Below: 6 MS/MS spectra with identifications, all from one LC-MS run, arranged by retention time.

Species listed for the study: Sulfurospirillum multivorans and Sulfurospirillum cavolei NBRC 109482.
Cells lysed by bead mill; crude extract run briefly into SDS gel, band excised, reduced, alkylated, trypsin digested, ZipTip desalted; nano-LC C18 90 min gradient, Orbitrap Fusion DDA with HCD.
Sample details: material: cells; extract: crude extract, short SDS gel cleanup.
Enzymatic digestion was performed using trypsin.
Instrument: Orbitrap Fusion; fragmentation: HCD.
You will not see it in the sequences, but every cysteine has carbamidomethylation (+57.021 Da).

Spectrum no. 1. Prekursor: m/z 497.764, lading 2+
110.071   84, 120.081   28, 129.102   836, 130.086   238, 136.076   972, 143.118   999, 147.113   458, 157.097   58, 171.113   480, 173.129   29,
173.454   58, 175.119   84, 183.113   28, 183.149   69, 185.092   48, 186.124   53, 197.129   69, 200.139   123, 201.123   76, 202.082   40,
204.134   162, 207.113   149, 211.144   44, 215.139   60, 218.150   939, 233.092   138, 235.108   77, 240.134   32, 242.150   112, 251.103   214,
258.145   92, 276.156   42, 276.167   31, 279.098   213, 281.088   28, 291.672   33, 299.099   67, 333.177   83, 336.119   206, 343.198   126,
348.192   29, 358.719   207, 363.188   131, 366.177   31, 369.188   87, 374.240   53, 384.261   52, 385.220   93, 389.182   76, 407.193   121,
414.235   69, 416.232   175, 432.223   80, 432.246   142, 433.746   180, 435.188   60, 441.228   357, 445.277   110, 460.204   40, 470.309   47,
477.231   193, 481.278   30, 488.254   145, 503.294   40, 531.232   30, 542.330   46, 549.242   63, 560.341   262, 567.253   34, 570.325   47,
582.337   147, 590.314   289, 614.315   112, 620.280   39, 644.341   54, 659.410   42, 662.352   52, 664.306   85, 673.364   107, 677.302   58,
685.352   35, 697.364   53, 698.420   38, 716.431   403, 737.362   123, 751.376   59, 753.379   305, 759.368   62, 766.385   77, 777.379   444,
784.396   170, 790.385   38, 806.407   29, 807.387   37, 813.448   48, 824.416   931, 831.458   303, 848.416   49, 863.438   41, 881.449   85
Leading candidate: AVAYLNSEK
Confidence in the match: 0.99
Modified residues: none; Chemical formula: C44H71N11O15; Cleavages seen: 7 of 8; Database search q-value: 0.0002; From protein: Response regulator (SMUL_2358, A0AA86E0D7)
Ions assigned: a2 143.118, imm(Y) 136.076, y7 824.416, y1-H2O 129.102, b2 171.113, y1 147.113, y6 753.379, y5 590.314, y1-NH3 130.086, y4 477.231, y3 363.188, b3 242.150, y2-H2O 258.145, b8 848.416, y2 276.156, y4-NH3 460.204, y7-NH3 807.387, y7-H2O 806.407, AYL internal 348.192

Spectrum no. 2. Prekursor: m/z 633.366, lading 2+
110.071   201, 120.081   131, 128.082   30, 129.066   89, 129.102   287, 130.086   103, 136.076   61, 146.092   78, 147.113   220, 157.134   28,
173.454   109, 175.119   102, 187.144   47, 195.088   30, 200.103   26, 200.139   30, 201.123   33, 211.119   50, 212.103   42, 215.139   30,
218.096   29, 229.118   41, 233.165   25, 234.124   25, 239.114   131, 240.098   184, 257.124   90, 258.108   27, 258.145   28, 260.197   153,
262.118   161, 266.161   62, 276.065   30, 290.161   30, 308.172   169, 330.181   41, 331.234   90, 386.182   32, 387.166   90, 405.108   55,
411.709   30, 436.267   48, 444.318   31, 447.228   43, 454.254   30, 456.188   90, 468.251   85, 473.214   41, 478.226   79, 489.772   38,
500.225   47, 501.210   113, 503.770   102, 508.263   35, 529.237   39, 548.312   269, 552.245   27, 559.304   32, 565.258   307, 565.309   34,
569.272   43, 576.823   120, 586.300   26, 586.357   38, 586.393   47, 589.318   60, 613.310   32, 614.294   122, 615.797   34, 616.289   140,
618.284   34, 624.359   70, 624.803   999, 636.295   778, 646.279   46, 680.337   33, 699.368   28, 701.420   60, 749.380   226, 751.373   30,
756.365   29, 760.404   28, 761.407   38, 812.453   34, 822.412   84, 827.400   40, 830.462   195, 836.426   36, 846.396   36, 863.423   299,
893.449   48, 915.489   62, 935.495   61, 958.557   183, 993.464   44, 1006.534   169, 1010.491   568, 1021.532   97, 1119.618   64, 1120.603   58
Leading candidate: LGHKEDAALALK
Confidence in the match: 0.99
Modified residues: none; Chemical formula: C56H96N16O17; Cleavages seen: 11 of 11; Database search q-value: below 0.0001; From protein: Transformation system protein (SMUL_1490, A0AA86DZR7)
Ions assigned: y1-H2O 129.102, y10^2 548.312, y1 147.113, imm(H) 110.071, y8 830.462, y9 958.557, b10 1006.534, b3 308.172, y2 260.197, y11^2 576.823, y1-NH3 130.086, b10^2 503.770, y3 331.234, b9^2 468.251, b8 822.412, precursor-H2O^2 624.359, b11 1119.618, b9 935.495, y7 701.420, b4 436.267, y6 586.393, y8-H2O 812.453, b5 565.309, b6 680.337, y4 444.318, b7 751.373, b8^2 411.709, b3-H2O 290.161, DAA internal 258.108
Likely also present: QQFNIASSSER (2+), giving y1 175.119, b2 257.124, y4 478.226, y5 565.258, y6 636.295, y7 749.380, y8 863.423, y9 1010.491

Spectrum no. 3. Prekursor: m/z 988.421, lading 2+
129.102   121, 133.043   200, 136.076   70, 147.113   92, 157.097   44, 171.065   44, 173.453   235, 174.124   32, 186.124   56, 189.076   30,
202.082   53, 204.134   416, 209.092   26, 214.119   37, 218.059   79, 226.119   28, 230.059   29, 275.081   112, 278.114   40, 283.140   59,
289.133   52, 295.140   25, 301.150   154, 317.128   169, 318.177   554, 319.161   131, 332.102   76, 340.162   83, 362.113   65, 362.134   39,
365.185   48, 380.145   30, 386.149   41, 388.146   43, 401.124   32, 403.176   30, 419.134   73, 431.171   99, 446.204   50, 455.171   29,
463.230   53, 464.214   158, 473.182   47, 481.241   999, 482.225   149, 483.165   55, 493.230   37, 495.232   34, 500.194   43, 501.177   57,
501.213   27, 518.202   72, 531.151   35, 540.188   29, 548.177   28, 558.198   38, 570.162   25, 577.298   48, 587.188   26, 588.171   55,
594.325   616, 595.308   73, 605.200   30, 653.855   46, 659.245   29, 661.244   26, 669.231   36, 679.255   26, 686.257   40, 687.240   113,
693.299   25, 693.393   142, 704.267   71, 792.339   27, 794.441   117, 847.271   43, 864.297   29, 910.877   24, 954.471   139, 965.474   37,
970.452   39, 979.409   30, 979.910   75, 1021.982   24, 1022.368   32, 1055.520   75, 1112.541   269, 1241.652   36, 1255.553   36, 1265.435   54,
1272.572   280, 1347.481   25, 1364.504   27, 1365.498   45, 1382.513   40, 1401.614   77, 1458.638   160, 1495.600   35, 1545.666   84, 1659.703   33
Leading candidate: VGCNSGECGTCTVIYNGK
Confidence in the match: 0.99
Modified residues: only the fixed ones; Chemical formula: C78H126N24O30S3; Cleavages seen: 16 of 17; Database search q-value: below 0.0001; From protein: Aldehyde oxidoreductase (SMUL_2101, A0AA86AMD8)
Ions assigned: y4 481.241, y5 594.325, y3 318.177, y2 204.134, y11 1272.572, y10 1112.541, imm(C(cam)) 133.043, b3 317.128, y13 1458.638, y4-NH3 464.214, y3-NH3 301.150, y6 693.393, y8 954.471, a2 129.102, y7 794.441, b7-NH3 687.240, CN internal 275.081, b4 431.171, y1 147.113, y14 1545.666, GC internal 218.059, y12 1401.614, GCN internal 332.102, y9 1055.520, precursor-NH3^2 979.910, GCNS internal 419.134, b5 518.202, b7 704.267, imm(Y) 136.076, CNS internal 362.113, b5-NH3 501.177, y2-H2O 186.124, b12-H2O 1265.435, NS internal 202.082, y4-H2O 463.230, a3 289.133, y5-NH3 577.298, b13-NH3 1365.498, b2 157.097, b8-NH3 847.271, b5-H2O 500.194, NSGE internal 388.146, YN internal 278.114, b7-H2O 686.257, b13 1382.513, b6-NH3 558.198, y11-NH3 1255.553, b14 1495.600, y15 1659.703, b10 1022.368, a4 403.176, precursor-H2O^2 979.409, b8 864.297, b13-H2O 1364.504

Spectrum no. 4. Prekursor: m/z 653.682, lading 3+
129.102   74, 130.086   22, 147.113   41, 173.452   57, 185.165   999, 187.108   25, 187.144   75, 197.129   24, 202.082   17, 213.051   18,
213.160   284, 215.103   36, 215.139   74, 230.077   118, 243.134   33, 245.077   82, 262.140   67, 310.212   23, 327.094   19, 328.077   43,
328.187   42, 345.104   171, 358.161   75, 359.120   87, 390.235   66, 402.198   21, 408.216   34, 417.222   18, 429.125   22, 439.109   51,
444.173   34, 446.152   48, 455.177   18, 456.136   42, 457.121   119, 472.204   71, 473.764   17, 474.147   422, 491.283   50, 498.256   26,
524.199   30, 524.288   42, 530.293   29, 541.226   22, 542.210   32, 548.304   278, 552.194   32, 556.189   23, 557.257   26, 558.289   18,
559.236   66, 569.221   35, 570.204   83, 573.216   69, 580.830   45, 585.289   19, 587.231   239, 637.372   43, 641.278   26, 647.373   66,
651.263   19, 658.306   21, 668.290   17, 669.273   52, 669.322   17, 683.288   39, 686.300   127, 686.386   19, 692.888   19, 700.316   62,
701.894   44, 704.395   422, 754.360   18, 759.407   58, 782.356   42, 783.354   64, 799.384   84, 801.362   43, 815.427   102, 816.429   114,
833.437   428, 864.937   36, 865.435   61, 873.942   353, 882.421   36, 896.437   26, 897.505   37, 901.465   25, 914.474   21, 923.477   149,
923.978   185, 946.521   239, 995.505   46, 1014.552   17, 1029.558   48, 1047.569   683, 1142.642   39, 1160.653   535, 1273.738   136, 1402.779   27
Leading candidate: IVDNDEIITIEGVGTKDK
Confidence in the match: 0.99
Modified residues: none; Chemical formula: C84H143N21O32; Cleavages seen: 17 of 17; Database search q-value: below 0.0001; From protein: Aldehyde oxidoreductase (SMUL_2101, A0AA86AMD8)
Ions assigned: a2 185.165, y10 1047.569, y11 1160.653, y8 833.437, DNDE internal 474.147, y7 704.395, y16^2 873.942, b2 213.160, y5 548.304, y9 946.521, y17^2 isotope 923.978, DND internal 345.104, y17^2 923.477, y12 1273.738, b6 686.300, DN internal 230.077, y15^2 816.429, y8-H2O 815.427, NDE internal 359.120, b7 799.384, DE internal 245.077, DEI internal 358.161, IT-CO internal 187.144, IT internal 215.139, y1-H2O 129.102, NDEI internal 472.204, y2 262.140, y6 647.373, y3 390.235, y16-NH3^2 865.435, y14^2 759.407, b6-NH3 669.273, y4 491.283, y10-H2O 1029.558, b9-H2O 995.505, y11^2 580.830, y13^2 701.894, y12^2 637.372, y10^2 524.288, b7-NH3 782.356, b3 328.187, y1 147.113, y11-H2O 1142.642, VD internal 215.103, y16-H2O^2 864.937, VDND internal 444.173, y8-H2O^2 408.216, EI internal 243.134, y5-H2O 530.293, y13 1402.779, b5 557.257, y3-NH3^2 187.108, IT-H2O internal 197.129, y1-NH3 130.086, y17-H2O^2 914.474, GTKD internal 402.198, a6 658.306, y7-H2O 686.386, y13-H2O^2 692.888, y8^2 417.222, DN-CO internal 202.082, b6-H2O 668.290, y9^2 473.764

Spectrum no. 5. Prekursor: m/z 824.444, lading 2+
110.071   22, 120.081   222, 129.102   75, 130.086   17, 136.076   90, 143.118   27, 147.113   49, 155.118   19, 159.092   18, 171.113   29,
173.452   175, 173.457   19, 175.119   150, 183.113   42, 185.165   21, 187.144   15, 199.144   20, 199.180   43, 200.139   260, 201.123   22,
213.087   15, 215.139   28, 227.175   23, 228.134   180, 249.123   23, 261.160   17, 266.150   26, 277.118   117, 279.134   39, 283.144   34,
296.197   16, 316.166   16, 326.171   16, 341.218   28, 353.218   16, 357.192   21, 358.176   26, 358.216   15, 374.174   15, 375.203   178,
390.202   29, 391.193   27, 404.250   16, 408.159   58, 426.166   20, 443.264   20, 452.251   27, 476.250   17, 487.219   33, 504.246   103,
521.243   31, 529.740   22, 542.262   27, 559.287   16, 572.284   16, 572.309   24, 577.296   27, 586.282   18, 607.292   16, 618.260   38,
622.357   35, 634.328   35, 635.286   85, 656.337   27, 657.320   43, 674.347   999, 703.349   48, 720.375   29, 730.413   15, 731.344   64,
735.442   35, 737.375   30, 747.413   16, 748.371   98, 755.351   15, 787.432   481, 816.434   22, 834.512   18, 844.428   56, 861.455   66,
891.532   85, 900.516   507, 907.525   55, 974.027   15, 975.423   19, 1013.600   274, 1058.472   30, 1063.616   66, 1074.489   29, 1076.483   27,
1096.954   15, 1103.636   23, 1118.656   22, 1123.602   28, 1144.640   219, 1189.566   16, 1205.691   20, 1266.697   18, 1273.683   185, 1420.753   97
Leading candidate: NLFEMLLIPSVTDR
Confidence in the match: 0.99
Modified residues: none; Chemical formula: C74H122N18O22S; Cleavages seen: 10 of 13; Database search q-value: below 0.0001; From protein: Lytic murein transglycosylase domain-containing protein (SMUL_0884, A0AA86AKD0)
Ions assigned: y6 674.347, y8 900.516, y7 787.432, y9 1013.600, a2 200.139, imm(F) 120.081, y10 1144.640, y11 1273.683, b2 228.134, b3 375.203, y1 175.119, FE internal 277.118, b4 504.246, b6 748.371, y12 1420.753, b5 635.286, b7 861.455, b6-NH3 731.344, FEM internal 408.159, b7-NH3 844.428, y6-NH3 657.320, LL-CO internal 199.180, VT-H2O internal 183.113, b5-NH3 618.260, b4-NH3 487.219, LFEM internal 521.243, a6 720.375, LFE internal 390.202, y6-H2O 656.337, y5 577.296, y3 391.193, b3-NH3 358.176, LL internal 227.175, FE-CO internal 249.123, VT internal 201.123, b3-H2O 357.192, a4 476.250, LF internal 261.160, y5-H2O 559.287, a5 607.292, MLL internal 358.216, EML internal 374.174

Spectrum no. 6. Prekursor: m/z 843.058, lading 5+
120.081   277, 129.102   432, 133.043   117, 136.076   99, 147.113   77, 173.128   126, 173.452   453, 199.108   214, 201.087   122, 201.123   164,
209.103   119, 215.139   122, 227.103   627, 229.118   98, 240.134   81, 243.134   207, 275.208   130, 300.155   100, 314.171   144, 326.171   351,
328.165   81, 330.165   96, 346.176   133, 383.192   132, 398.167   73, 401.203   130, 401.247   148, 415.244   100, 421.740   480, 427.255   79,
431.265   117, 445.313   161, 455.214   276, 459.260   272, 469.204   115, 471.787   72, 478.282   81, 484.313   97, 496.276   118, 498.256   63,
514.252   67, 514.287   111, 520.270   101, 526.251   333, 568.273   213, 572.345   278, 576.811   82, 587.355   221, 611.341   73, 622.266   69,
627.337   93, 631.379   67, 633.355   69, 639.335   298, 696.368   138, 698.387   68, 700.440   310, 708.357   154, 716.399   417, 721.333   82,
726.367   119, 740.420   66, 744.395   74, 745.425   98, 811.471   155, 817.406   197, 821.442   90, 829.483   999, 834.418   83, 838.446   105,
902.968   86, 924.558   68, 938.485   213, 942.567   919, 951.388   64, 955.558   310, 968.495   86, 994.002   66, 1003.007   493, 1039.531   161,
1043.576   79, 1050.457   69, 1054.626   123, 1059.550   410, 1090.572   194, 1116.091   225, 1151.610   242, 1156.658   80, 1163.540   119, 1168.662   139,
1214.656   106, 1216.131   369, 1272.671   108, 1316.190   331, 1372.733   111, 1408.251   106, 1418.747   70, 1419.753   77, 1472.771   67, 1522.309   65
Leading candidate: LEKPTFILPEVEALSIEALIEAEKEGFCVIPNADAVKK
Confidence in the match: 0.99
Modified residues: only the fixed ones; Chemical formula: C192H312N44O59S; Cleavages seen: 28 of 37; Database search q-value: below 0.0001; From protein: Formate-dependent phosphoribosylglycinamide formyltransferase (purT, A0AA86AQD8)
Ions assigned: b7 829.483, b8 942.567, PE internal 227.103, y18^2 1003.007, y8^2 421.740, y1-H2O 129.102, b6 716.399, y19^2 1059.550, y22^2 1216.131, PEV internal 326.171, PEVEA internal 526.251, y24^2 1316.190, y9 955.558, PEVEAL internal 639.335, PTFIL internal 572.345, imm(F) 120.081, PEVE internal 455.214, PTFI internal 459.260, y21^2 1151.610, y20^2 1116.091, PT internal 199.108, PNADAV internal 568.273, y17^2 938.485, b2 243.134, y30^3 1090.572, LS internal 201.123, y4 445.313, b7-H2O 811.471, EAL internal 314.171, b10 1168.662, PTF internal 346.176, EALS internal 401.203, y2 275.208, LS-CO internal 173.128, y10 1054.626, a2 215.139, EA internal 201.087, imm(C(cam)) 133.043, PNADA internal 469.204, y25^2 1372.733, y23^2 1272.671, y26^2 1408.251, y11 1214.656, y15^2 838.446, VEA internal 300.155, b7^2 415.244, EV internal 229.118, y7 745.425, SIE internal 330.165, y16^2 902.968, PTF-H2O internal 328.165, y9^2 478.282, IEAL internal 427.255, y13 isotope 1419.753, y1 147.113, y20^3 744.395, PNAD internal 398.167, b8^2 471.787, y13 1418.747, b8-H2O 924.558, b6-H2O 698.387, y6 631.379, y27^2 1472.771, y18-H2O^2 994.002, y28^2 1522.309